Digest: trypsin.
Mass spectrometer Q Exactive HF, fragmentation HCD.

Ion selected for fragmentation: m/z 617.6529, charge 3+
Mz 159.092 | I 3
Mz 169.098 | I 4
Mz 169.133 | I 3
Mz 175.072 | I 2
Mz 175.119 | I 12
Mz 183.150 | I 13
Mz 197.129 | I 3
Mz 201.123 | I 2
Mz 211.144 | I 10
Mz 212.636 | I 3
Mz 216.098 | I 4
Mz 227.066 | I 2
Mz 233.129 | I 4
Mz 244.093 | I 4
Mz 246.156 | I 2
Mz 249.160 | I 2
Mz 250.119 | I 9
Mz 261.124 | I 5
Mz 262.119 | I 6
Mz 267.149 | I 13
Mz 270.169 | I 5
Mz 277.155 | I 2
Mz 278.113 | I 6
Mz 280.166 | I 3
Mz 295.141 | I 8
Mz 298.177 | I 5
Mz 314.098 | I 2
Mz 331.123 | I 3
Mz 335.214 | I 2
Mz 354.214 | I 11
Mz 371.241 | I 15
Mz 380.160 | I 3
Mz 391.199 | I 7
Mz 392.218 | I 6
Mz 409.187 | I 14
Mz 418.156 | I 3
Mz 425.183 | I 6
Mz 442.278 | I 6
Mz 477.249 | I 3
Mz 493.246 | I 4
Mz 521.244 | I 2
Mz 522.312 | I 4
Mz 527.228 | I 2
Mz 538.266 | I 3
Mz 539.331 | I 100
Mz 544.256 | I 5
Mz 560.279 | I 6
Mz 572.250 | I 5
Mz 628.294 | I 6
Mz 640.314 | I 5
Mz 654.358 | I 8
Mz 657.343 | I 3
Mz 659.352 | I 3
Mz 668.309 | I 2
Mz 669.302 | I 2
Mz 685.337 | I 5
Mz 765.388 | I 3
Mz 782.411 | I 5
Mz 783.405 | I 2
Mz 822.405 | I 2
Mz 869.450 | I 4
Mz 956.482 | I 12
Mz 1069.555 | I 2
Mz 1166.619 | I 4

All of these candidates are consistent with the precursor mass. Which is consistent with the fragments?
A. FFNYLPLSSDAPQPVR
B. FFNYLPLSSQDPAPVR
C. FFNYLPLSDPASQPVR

B, that is, FFNYLPLSSQDPAPVR. How many b and y ions does each candidate match? 11 for A, 14 for B and 10 for C.

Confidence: high, 99%
Annotation: 169.098 int(PA); 169.133 int(PV-CO); 175.072 int(SS); 175.119 y1; 183.150 int(LP-CO); 197.129 int(PV); 201.123 int(LS); 211.144 int(LP); 216.098 int(SQ); 244.093 int(QD); 249.160 int(YL-CO); 250.119 int(NY-CO); 262.119 int(FN); 267.149 a2; 270.169 y5^2; 277.155 int(YL); 278.113 int(NY); 280.166 int(PLS-H2O); 295.141 b2; 298.177 int(PLS); 331.123 int(SQD); 354.214 y3-NH3; 371.241 y3; 391.199 int(NYL); 409.187 b3; 418.156 int(SSQD); 425.183 int(FNY); 442.278 y4; 538.266 int(FNYL); 539.331 y5; 544.256 a4; 572.250 b4; 628.294 int(PLSSQD); 654.358 y6; 657.343 a5; 668.309 b5-NH3; 685.337 b5; 765.388 y7-NH3; 782.411 y7; 869.450 y8; 956.482 y9; 1166.619 y11